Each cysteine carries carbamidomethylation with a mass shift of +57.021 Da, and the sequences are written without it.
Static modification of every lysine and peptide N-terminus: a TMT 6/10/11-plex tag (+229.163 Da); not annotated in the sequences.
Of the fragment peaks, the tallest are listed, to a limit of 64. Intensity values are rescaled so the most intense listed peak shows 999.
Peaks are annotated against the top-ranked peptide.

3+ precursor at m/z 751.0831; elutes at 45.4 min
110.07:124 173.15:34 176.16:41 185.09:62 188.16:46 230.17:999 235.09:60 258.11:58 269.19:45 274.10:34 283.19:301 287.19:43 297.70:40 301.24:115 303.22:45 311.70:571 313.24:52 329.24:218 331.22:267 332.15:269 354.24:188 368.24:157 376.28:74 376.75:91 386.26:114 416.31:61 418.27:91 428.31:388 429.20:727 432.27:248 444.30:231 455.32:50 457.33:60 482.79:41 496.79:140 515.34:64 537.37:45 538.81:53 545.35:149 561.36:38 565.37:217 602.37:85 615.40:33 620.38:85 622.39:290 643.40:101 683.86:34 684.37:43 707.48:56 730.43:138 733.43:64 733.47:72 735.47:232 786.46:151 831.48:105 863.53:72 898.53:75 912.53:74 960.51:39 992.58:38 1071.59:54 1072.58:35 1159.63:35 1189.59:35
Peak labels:
* 110.07 = imm(H)
* 185.09 = internal PS
* 230.17 = whole tag
* 235.09 = y2
* 258.11 = internal QE
* 274.10 = internal SGE
* 283.19 = b3++
* 301.24 = a1
* 311.70 = b4++
* 329.24 = b1
* 332.15 = y3
* 368.24 = b5++
* 428.31 = b2
* 429.20 = y4
* 432.27 = b6++
* 455.32 = internal KP
* 457.33 = internal VK
* 496.79 = b7++
* 537.37 = a3
* 565.37 = b3
* 622.39 = b4
* 643.40 = internal GEVK
* 683.86 = b11++
* 707.48 = a5
* 735.47 = b5
* 786.46 = y5
* 863.53 = b6
* 992.58 = b7
* 1071.59 = y8
Proposed sequence: VVHGLQETSGEVKPPSE
Posterior probability: 99%
Not ruled out: none found
Modifications: only the fixed ones
Elemental formula: C93[13C]8H165N23[15N]2O32
Precursor error: +0.6 ppm
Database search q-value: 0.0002
Protein match: UPF0461 protein C5orf24 homolog (Q80X32)
Position in protein: 172-188
Stretches of unproven order: T8-S9, G10-E11, S16-E17

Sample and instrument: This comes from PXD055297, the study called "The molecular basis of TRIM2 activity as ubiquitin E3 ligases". The study covers Homo sapiens and Mus musculus. Sample conditions: method: TMT isobaric labelling, high pH reversed-phase fractionation, nanoLC-MS/MS DDA; fraction: fraction 10. Protease for the digest: trypsin. Tandem mass spectra were obtained by HCD.